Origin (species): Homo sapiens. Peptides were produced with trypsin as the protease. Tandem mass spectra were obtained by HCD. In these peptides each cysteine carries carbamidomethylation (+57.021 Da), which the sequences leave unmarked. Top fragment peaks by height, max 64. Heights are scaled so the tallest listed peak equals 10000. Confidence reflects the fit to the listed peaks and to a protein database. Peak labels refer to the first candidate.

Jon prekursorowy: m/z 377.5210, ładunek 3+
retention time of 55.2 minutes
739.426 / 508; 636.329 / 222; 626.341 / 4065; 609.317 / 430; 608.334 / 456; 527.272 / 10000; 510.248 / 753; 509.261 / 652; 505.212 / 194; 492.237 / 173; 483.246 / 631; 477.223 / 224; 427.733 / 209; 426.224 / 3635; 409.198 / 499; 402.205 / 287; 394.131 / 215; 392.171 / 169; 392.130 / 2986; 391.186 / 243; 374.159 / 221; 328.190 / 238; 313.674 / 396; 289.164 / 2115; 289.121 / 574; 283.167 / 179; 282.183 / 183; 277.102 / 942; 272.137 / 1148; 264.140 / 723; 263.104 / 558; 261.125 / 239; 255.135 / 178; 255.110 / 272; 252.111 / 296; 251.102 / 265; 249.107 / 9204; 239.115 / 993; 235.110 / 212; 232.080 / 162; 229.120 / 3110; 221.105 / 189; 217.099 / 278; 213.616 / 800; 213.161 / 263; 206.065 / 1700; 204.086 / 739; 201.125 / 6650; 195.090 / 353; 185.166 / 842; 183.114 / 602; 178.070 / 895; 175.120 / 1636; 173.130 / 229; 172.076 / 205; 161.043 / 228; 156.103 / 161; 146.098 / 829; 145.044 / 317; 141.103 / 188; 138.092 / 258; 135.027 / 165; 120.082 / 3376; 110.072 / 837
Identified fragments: 175.12 is y1 +R; 289.16 is y2 +N; 426.22 is y3 +H; 213.62 is y3(2+); 626.34 is y5 +IS; 313.67 is y5(2+); 739.43 is y6 +L; 427.73 is y7(2+) +D; 272.14 is y2-NH3; 409.20 is y3-NH3; 608.33 is y5-H2O; 609.32 is y5-NH3; 110.07 is immonium H; 120.08 is immonium F
Ranking:
#1 [Acetyl]-SFDLISHNR (prob. 90%)
PTMs: acetylation on the N-terminus
Elemental formula: C49H75N15O16
Calculated mass: 1129.5516 Da
Explained intensity: 29%
Backbone bonds with an ion: 6 of 8
Organism: Homo sapiens
Order not shown by the fragments: S1-F2, I5-S6